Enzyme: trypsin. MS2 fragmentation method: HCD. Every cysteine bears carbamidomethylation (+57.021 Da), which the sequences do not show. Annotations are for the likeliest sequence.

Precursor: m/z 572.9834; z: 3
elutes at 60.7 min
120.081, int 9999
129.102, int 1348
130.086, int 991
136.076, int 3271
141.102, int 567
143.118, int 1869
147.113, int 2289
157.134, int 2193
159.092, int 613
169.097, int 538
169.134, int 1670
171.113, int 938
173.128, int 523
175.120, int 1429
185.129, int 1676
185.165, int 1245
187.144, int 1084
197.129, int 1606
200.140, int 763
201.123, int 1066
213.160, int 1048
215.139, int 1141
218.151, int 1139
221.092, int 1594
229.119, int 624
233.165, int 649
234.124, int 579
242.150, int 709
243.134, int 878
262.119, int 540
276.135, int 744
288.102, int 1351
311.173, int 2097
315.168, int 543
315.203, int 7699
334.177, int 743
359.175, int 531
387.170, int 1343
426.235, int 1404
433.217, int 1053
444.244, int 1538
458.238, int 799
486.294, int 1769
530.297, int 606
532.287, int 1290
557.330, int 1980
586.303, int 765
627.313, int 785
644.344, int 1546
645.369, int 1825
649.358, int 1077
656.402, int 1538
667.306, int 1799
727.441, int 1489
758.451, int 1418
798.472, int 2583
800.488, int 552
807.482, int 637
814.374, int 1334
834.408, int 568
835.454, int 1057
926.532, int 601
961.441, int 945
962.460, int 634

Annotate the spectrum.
{"147.113": "y1", "218.151": "y2", "315.203": "y3", "444.244": "y4", "557.330": "y5", "656.402": "y6", "727.441": "y7", "798.472": "y8", "926.532": "y9", "221.092": "b2", "334.177": "b3", "530.297": "b5", "644.344": "b6", "129.102": "y1-H2O", "130.086": "y1-NH3", "200.140": "y2-H2O", "201.123": "y2-NH3", "426.235": "y4-H2O", "627.313": "b6-NH3", "141.102": "PA-CO internal", "143.118": "GL-CO internal", "169.097": "PA internal", "169.134": "PV-CO internal", "171.113": "GL internal", "185.165": "VI-CO internal", "197.129": "PV internal", "213.160": "VI internal", "215.139": "IE-CO internal", "234.124": "NF-CO internal", "242.150": "AAV internal", "243.134": "IE internal", "262.119": "NF internal", "276.135": "FQ internal", "311.173": "PVN internal", "458.238": "PVNF internal", "586.303": "PVNFQ internal", "120.081": "F immonium", "136.076": "Y immonium"}

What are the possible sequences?
- YGLPVNFQAAVIEPAK (prob. 99%)

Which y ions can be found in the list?
y1, y2, y3, y4, y5, y6, y7, y8 and y9.